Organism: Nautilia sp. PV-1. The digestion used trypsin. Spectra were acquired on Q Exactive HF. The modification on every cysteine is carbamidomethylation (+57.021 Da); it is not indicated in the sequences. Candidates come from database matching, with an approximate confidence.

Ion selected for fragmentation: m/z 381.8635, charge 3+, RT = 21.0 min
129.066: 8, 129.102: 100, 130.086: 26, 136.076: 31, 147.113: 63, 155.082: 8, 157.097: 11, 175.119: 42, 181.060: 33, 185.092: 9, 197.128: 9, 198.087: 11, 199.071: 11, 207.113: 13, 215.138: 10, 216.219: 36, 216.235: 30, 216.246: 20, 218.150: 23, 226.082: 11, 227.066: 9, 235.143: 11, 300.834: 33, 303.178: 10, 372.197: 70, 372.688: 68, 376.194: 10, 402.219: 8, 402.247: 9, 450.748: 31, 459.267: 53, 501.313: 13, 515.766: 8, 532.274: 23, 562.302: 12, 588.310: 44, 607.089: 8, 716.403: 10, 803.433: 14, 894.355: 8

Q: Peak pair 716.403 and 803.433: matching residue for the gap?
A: With a residue mass of 87.032, serine (S) matches the gap of 87.030.

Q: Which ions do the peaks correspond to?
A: {"y1 +R": 175.12, "y2 +Q": 303.18, "y3 +V": 402.25, "y4 +G": 459.27, "y5 +E": 588.31, "y6 +K": 716.40, "y7 +S": 803.43, "y7^2": 402.22, "y8^2 +P": 450.75, "y8^3": 300.83, "b2-18": 226.08, "b2-17": 227.07}

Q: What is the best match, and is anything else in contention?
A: QDPSKEGVQR (confident)